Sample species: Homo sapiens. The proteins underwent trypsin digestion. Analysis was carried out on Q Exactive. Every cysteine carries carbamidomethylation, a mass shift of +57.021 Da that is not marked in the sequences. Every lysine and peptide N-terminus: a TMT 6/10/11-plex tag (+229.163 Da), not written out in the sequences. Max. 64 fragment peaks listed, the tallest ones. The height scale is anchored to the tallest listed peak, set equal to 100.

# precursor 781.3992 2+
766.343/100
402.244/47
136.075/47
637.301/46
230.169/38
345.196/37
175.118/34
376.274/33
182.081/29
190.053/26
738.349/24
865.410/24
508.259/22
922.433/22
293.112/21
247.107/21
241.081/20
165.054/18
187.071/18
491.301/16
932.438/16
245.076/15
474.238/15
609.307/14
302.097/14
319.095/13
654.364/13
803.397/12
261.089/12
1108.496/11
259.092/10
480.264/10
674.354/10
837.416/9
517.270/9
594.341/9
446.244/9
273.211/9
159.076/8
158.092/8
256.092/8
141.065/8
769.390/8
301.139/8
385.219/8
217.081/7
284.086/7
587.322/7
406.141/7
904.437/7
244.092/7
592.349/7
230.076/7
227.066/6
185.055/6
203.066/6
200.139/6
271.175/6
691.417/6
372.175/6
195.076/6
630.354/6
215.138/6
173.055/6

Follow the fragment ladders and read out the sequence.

Given a precursor m/z of 781.3992 and a charge of 2+, the neutral mass equals 1560.784 Da.

y ions read from the C-terminal end; the starting point is water plus a proton (19.018):
y1 175.118: +156.100 = R
y3 402.244: +227.126 = a gap consistent with A + R, or L/I + N, or Q + V
y4 517.270: +115.026 = tentatively D
y5 630.354: +113.084 = L/I
Between the last y ion and the whole peptide (MH+): 931.44 = unidentified residues

b fragments, read from the N-terminus, starting with one proton (1.007):
b1 345.196: +344.189 = D with the terminal +229.16
b2 474.238: +129.042 = E
b3 587.322: +113.084 = L/I
b4 674.354: +87.032 = S
b5 803.397: +129.043 = E
b6 932.438: +129.041 = E

From these steps alone: DELSEEL(115.026 Da)(227.126 Da)R. Read L as L or I.

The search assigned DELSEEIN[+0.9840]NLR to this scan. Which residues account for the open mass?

115.026 = N[+0.9840] (calculated 115.027)
227.126 = NL (calculated 227.127)
The whole peptide comes to 1560.783 Da, against 1560.784 measured.

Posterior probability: 0.99
Peak identities: 158.092 (y1-NH3) | 175.118 (y1) | 230.169 (tag ion) | 271.175 (y2-NH3) | 345.196 (b1) | 372.175 (int(EEI)) | 385.219 (y3-NH3) | 402.244 (y3) | 446.244 (a2) | 474.238 (b2) | 517.270 (y4) | 587.322 (b3) | 609.307 (y10²⁺) | 630.354 (y5) | 674.354 (b4) | 803.397 (b5) | 904.437 (a6) | 932.438 (b6)